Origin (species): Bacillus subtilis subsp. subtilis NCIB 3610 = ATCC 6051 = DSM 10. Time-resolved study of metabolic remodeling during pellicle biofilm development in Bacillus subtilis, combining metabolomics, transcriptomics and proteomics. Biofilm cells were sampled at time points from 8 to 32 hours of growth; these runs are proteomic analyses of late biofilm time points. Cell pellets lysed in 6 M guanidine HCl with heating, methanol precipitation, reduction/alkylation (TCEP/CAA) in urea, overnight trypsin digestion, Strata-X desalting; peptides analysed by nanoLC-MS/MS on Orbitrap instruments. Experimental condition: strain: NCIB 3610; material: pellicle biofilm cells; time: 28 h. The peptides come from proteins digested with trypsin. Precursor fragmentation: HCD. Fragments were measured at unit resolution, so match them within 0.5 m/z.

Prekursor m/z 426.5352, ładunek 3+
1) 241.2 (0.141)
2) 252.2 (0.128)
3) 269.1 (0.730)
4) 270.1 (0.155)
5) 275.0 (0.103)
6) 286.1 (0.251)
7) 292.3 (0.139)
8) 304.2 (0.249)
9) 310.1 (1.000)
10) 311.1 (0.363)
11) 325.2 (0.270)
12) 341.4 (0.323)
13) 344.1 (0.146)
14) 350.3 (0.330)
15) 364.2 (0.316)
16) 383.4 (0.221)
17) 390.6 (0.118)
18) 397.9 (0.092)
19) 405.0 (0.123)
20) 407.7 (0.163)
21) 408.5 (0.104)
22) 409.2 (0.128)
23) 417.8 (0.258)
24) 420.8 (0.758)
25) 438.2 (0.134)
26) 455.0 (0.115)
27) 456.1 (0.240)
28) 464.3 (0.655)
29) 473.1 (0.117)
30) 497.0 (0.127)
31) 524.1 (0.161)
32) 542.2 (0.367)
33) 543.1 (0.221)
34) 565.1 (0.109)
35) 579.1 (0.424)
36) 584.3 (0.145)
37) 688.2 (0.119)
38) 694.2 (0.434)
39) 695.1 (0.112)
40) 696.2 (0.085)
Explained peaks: parent-H2O+++ 420.8 | y(5) 694.2 | y(4) 579.1 | b(6)++ 350.3 | b(2) 286.1 | y(2) 304.2 | b(4) 456.1 | b(7)++ 407.7 | b(5) 584.3 | b(4)-H2O 438.2 | y(8)++ 497.0 | y(5) iso1 695.1
Peptide candidates:
  ERLGKDDC[+57.0215]ER - 99%
Modifications: carbamidomethylation on C8 | Mass error: +0.6 ppm | Share of listed intensity explained: 33% | Backbone bonds with an ion: 6 of 9 | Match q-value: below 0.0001 | From protein: Adenylate kinase (adk, P16304) | Protein positions: 70-79 | Stretches of unproven order: E1-R2, L3-G4, E9-R10